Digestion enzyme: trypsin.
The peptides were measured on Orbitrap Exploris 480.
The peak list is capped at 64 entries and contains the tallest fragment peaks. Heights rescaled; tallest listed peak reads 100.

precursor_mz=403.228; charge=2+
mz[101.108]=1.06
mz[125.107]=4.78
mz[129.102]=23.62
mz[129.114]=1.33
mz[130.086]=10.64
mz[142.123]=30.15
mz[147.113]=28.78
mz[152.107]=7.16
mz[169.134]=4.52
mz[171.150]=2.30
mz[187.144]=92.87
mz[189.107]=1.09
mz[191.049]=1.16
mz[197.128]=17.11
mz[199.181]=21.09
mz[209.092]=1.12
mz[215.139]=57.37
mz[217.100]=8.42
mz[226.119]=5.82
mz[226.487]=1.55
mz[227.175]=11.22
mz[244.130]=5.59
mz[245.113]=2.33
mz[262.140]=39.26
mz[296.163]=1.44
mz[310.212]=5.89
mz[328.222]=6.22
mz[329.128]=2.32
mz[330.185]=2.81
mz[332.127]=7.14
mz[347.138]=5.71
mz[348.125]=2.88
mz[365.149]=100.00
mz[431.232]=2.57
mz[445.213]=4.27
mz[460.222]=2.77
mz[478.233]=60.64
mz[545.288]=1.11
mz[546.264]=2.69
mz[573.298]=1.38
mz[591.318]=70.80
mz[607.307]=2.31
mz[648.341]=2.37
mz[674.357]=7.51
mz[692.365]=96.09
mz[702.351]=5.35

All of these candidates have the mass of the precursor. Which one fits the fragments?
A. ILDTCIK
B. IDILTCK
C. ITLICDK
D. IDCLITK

C: ITLICDK.

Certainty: 99%
Peak labels:
y1	147.11
y2	262.14
y3	365.15
y4	478.23
y5	591.32
y5²⁺	296.16
y6	692.37
b2	215.14
b3	328.22
y1-H2O	129.10
y1-NH3	130.09
y2-H2O	244.13
y2-NH3	245.11
y3-H2O	347.14
y3-NH3	348.13
y4-H2O	460.22
y6-H2O	674.36
b2-H2O	197.13
b3-H2O	310.21
a2	187.14
internal-IC-CO	189.11
internal-LI-CO	199.18
internal-IC	217.10
internal-LI	227.18
internal-LIC	330.19
internal-ICD	332.13
internal-TLIC	431.23
internal-LICD	445.21
immonium K	101.11